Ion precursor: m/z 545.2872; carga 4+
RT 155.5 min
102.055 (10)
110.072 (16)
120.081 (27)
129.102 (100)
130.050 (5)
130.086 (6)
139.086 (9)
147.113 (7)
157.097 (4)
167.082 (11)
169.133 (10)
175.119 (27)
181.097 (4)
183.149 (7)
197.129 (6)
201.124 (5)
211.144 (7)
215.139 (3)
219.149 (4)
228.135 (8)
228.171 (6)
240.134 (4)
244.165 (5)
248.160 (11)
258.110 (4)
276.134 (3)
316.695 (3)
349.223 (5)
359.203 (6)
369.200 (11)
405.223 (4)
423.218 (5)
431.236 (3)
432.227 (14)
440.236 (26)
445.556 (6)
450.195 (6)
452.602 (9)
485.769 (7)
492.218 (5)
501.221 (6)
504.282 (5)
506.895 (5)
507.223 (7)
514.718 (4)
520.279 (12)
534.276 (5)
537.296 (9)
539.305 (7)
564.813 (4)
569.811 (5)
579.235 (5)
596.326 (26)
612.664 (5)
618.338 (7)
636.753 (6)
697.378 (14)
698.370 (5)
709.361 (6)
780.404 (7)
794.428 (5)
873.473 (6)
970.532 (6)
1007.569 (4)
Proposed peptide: VKAPVHFVEPLS[+79.9663]PTGVAGHR
P(correct): 0.99
Runners-up: nothing close
Modified residues: phosphorylation on S12
Chemical formula: C96H153N28O28P
Precursor mass error: +2.3 ppm
Share of listed intensity explained: 39%
Cleavages seen: 10 of 19
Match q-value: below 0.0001
Protein's organism: Homo sapiens
What each peak is: 102.055 imm(E), 110.072 imm(H), 120.081 imm(F), 175.119 y1, 211.144 b2-NH3, 228.135 internal-GVA, 228.171 b2, 316.695 b6++, 369.200 y3, 405.223 internal-APVH, 432.227 y9-H3PO4++, 440.236 y4, 504.282 b9++, 537.296 y11-H3PO4++, 539.305 y5, 596.326 y6, 697.378 y7, 794.428 y8, 1007.569 b9

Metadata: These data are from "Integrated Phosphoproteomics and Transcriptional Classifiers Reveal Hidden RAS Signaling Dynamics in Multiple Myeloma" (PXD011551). Material from Homo sapiens was analysed. Conditions of this sample: health: multiple myeloma; strain: AMO-1; extract: phosphopeptide enrichment (Fe3+-IMAC). Cleaved with trypsin. The peptide ions were fragmented by HCD; the mass spectrometer was Q Exactive Plus.